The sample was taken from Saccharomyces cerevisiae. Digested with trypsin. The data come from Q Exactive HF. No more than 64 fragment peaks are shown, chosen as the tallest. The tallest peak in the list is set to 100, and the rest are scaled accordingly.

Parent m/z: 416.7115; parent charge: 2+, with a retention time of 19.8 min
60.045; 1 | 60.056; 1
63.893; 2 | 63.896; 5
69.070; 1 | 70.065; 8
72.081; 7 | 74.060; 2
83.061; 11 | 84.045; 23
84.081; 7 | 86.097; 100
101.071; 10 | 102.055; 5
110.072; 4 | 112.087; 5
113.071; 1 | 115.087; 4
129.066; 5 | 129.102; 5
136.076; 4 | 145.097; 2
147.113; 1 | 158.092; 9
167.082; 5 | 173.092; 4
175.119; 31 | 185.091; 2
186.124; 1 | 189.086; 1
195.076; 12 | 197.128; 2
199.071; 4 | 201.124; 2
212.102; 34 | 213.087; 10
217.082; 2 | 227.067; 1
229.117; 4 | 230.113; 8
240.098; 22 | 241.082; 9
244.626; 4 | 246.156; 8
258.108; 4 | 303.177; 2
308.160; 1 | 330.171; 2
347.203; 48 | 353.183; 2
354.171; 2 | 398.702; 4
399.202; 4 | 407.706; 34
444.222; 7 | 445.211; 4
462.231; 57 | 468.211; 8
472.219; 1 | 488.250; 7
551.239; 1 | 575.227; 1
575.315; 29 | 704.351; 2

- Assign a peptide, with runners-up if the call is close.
  QEIDTAR, very strong, 99%

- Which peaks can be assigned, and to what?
  - imm(T), 74.06
- imm(E-H2O), 84.05
- imm(L/I), 86.10
- a1, 101.07
- imm(E), 102.06
- imm(R-NH3), 112.09
- int TA-CO, 145.10
- y1-NH3, 158.09
- int TA, 173.09
- y1, 175.12
- int DT-CO, 189.09
- int DT-H2O, 199.07
- int ID-CO, 201.12
- int DT, 217.08
- int ID, 229.12
- a2, 230.11
- b2-H2O, 240.10
- b2-NH3, 241.08
- y2, 246.16
- b2, 258.11
- y3, 347.20
- b3-H2O, 353.18
- parent-H2O^2+, 407.71
- y4-H2O, 444.22
- y4, 462.23
- b4-H2O, 468.21
- y5, 575.32
- y6, 704.35

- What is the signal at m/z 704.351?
  The ion y6 accounts for m/z 704.351: the last 6 residues (EIDTAR), charge 1+.

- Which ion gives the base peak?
  The signal at m/z 86.097 corresponds to imm(L/I), namely the immonium ion of leucine or isoleucine.

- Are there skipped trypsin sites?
  It has none.